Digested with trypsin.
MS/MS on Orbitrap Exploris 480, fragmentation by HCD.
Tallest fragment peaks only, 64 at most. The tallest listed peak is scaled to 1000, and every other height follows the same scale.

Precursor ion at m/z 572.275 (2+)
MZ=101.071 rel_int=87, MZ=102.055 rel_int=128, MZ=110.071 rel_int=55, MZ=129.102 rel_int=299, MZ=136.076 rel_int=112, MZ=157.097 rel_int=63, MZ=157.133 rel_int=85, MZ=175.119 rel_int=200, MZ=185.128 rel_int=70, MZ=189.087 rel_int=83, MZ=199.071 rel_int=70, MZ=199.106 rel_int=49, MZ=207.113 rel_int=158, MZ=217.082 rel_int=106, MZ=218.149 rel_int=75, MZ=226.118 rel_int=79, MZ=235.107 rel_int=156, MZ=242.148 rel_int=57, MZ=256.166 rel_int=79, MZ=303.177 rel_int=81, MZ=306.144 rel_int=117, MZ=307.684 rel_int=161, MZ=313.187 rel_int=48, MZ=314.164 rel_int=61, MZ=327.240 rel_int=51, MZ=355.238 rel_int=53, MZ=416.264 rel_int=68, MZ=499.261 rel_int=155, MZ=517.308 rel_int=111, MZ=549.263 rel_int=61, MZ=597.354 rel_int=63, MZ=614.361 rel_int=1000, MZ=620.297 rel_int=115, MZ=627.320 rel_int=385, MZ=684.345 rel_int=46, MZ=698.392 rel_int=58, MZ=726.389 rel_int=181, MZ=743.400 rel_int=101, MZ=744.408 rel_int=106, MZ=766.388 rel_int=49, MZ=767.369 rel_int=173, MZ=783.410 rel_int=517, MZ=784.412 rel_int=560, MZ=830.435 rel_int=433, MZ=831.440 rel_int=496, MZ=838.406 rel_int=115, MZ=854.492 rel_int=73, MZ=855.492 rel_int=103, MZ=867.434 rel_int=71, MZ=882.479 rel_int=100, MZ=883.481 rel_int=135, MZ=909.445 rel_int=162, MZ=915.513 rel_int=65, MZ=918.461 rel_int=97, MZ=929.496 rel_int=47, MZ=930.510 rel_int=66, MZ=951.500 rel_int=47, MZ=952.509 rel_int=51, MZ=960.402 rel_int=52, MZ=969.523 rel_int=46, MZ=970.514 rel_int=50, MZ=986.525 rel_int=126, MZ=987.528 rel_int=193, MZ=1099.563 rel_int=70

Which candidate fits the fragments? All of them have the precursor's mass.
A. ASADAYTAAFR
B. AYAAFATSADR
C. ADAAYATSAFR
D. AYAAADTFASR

AYAAFATSADR, option B.

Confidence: confident, 99%
Peak identities:
* 136.076 = Imm-Y
* 175.119 = y1+
* 207.113 = a2+
* 235.107 = b2+
* 306.144 = b3+
* 549.263 = y5+
* 620.297 = y6+
* 767.369 = y7+
* 838.406 = y8+
* 909.445 = y9+
Looks chimeric with: QRVDQVGVSEPTIQR (3+), giving y2+ 303.177, y3+ 416.264, b4+ 499.261, y4+ 517.308, y5+ 614.361, b5+ 627.320, b6+ 726.389, y6+ 743.400, b7+ 783.410, y7+ 830.435, b8+ 882.479, y9+ 986.525